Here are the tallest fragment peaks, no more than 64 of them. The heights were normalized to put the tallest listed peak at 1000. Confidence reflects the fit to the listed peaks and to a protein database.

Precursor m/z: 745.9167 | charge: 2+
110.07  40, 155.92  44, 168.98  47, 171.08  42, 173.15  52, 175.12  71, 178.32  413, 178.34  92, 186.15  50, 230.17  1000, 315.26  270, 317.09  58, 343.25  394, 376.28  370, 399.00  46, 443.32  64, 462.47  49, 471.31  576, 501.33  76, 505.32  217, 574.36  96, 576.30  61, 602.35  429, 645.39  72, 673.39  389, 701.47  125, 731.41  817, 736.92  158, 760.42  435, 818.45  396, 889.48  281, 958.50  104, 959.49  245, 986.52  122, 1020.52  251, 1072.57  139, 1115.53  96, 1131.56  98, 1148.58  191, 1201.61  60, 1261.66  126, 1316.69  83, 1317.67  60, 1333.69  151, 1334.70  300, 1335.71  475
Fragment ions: y1 +K[TMT6plex] = 376.28, y2 +E = 505.32, y4 +PE = 731.41, y5 +S = 818.45, y6 +A = 889.48, y7 +M = 1020.52, y8 +Q = 1148.58, b1 +[TMT6plex]-L = 343.25, b2 +Q = 471.31, b3 +M = 602.35, b4 +A = 673.39, b5 +S = 760.42, b7 +PE = 986.52, y8-NH3 = 1131.56, a1 = 315.26, a2 = 443.32, a3 = 574.36, a4 = 645.39, precursor-H2O++ = 736.92, tag ion = 230.17
Sequences that fit:
1) [TMT6plex]-LQMASPEEK[TMT6plex]: 0.99
PTMs: a TMT 6/10/11-plex tag on the N-terminus and a TMT 6/10/11-plex tag on K9 | Chemical formula: C59[13C]8H113N13[15N]2O20S | Protein's organism: Homo sapiens | Order not fixed by the main ion series: P6-E7

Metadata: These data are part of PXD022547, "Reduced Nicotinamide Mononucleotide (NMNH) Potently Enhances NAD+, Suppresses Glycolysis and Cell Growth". The sample was taken from Homo sapiens. Sample details: material: cultured cells. Peptides were produced with trypsin as the protease. Fragmentation: HCD; instrument: Orbitrap Fusion Lumos.